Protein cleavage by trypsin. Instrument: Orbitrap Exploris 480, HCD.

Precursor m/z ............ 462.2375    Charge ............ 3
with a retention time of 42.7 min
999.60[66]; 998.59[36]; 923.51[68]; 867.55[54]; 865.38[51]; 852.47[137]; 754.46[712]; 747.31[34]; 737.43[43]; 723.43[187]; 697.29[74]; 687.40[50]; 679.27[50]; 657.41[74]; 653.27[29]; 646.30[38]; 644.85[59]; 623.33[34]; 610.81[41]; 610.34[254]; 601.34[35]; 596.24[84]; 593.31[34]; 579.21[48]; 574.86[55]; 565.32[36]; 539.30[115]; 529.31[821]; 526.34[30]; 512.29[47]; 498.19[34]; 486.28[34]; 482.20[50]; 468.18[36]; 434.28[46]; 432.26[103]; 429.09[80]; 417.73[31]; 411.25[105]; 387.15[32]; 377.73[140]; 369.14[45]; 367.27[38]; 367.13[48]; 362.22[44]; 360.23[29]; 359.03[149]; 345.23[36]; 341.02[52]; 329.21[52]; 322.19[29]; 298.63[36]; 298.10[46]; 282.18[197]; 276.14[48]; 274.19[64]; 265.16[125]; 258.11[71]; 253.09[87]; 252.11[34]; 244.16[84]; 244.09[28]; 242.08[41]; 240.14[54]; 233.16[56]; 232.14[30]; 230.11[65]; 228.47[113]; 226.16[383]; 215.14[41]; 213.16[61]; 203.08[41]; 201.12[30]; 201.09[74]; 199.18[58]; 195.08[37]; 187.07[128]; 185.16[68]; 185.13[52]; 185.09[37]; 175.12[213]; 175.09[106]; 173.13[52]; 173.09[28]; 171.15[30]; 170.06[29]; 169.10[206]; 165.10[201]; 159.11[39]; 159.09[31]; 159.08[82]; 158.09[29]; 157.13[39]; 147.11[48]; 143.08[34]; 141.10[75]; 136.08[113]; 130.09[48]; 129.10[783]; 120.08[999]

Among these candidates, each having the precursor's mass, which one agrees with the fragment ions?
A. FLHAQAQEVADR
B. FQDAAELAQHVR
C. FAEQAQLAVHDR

Answer: B
In terms of matched b and y ions, the counts are 1 for A, 10 for B and 1 for C.

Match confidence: 99%
Fragment ions: {"y1": 175.12, "y2": 274.19, "y3": 411.25, "y4": 539.30, "y5": 610.34, "y6": 723.43, "y6²⁺": 362.22, "y7": 852.47, "y8": 923.51, "b2": 276.14, "y1-NH3": 158.09, "y5-NH3": 593.31, "y7-H2O²⁺": 417.73, "y11-NH3²⁺": 610.81, "int(DAA)": 258.11, "int(DAAE)": 387.15, "imm(F)": 120.08}
Another precursor seems to contribute: TQDHNTPALLPKPSLGR, 4+, precursor 462.00. Ions: b2 230.11, y2 232.14, y3 345.23, y4 432.26, y5 529.31, b5 596.24, y6 657.41, b6 697.29, y7 754.46, b8 865.38